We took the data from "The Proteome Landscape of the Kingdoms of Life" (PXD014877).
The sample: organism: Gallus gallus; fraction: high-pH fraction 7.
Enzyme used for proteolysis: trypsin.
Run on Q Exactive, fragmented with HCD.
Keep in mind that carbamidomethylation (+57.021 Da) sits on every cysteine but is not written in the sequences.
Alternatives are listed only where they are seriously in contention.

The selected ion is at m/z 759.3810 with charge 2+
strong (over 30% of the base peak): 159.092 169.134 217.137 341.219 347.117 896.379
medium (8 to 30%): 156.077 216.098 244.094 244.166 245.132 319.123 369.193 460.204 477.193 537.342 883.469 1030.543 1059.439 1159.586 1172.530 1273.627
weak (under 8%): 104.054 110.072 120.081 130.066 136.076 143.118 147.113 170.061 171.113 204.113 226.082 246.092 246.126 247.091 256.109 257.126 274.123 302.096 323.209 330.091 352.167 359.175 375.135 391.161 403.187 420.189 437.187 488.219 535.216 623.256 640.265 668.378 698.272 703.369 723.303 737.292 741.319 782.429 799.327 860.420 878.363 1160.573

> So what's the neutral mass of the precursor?
Taking the proton mass 1.00728 off the m/z and then multiplying by 2 gives 1516.747 Da.

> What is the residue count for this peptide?
A total of 13 residues.

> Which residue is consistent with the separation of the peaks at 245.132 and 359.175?
Delta = 114.043; match: asparagine (N) (residue mass 114.043).

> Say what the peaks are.
104.054 imm(M) | 120.081 imm(F) | 147.113 y1+ | 216.098 int(TN) | 217.137 a2+ | 226.082 int(NE-H2O) | 244.094 int(NE) | 244.166 y2+ | 245.132 b2+ | 246.092 int(MN) | 323.209 y3-H2O+ | 341.219 y3+ | 359.175 b3+ | 375.135 int(MNE) | 391.161 int(NEF) | 488.219 b4+ | 537.342 y5+ | 668.378 y6+ | 782.429 y7+ | 883.469 y8+ | 1030.543 y9+ | 1159.586 y10+ | 1273.627 y11+

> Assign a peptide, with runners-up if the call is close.
LMNEFTNMPVPPK (confidence 99%)

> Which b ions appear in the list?
b2, b3 and b4.

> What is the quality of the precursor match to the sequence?
Theoretical m/z = 759.3782, thus error = +3.7 ppm.

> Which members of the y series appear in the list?
y1, y2, y3, y5, y6, y7, y8, y9, y10 and y11.

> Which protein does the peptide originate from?
Ubiquitin carboxyl-terminal hydrolase 10 (USP10, Q5ZJN4, Gallus gallus), residues 454 to 466 (other genes whose proteins hold it: 9).